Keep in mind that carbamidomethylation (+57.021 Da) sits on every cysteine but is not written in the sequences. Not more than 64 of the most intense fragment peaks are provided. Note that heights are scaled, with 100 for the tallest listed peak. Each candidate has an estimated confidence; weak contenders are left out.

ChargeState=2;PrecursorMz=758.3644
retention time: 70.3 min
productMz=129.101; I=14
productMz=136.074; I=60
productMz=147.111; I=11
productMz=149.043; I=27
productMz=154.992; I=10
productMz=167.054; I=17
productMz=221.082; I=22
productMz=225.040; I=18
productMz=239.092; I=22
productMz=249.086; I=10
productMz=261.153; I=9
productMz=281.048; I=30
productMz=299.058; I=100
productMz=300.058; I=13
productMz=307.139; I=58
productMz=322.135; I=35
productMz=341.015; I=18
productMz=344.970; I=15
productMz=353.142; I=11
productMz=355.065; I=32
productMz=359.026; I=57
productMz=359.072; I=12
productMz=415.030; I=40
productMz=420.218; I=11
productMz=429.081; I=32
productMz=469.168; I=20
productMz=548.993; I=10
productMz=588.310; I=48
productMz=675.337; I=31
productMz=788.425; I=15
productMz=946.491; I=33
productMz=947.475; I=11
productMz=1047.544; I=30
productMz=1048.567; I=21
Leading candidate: TGYM[+15.9949]TGTISPAICK, probability 0.99
Mods: oxidation on M4
Calculated mass: 1514.7109 Da
Precursor error: +2.2 ppm
Matched intensity: 41%
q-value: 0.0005
Observed mass: 1514.714 Da
Stretches of unproven order: T1-Y3, G6-T7, P10-A11
Marked peaks:
productMz=129.101; I=14; label=y1-H2O
productMz=136.074; I=60; label=imm(Y)
productMz=147.111; I=11; label=y1
productMz=149.043; I=27; label=?
productMz=154.992; I=10; label=?
productMz=167.054; I=17; label=?
productMz=221.082; I=22; label=?
productMz=225.040; I=18; label=?
productMz=239.092; I=22; label=?
productMz=249.086; I=10; label=?
productMz=261.153; I=9; label=?
productMz=281.048; I=30; label=?
productMz=299.058; I=100; label=?
productMz=300.058; I=13; label=?
productMz=307.139; I=58; label=y2
productMz=322.135; I=35; label=b3
productMz=341.015; I=18; label=?
productMz=344.970; I=15; label=?
productMz=353.142; I=11; label=?
productMz=355.065; I=32; label=?
productMz=359.026; I=57; label=?
productMz=359.072; I=12; label=?
productMz=415.030; I=40; label=?
productMz=420.218; I=11; label=y3
productMz=429.081; I=32; label=?
productMz=469.168; I=20; label=b4
productMz=548.993; I=10; label=?
productMz=588.310; I=48; label=y5
productMz=675.337; I=31; label=y6
productMz=788.425; I=15; label=y7
productMz=946.491; I=33; label=y9
productMz=947.475; I=11; label=?
productMz=1047.544; I=30; label=y10
productMz=1048.567; I=21; label=?

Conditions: Digest: trypsin. The peptide ions were fragmented by HCD; the mass spectrometer was Orbitrap Exploris 480.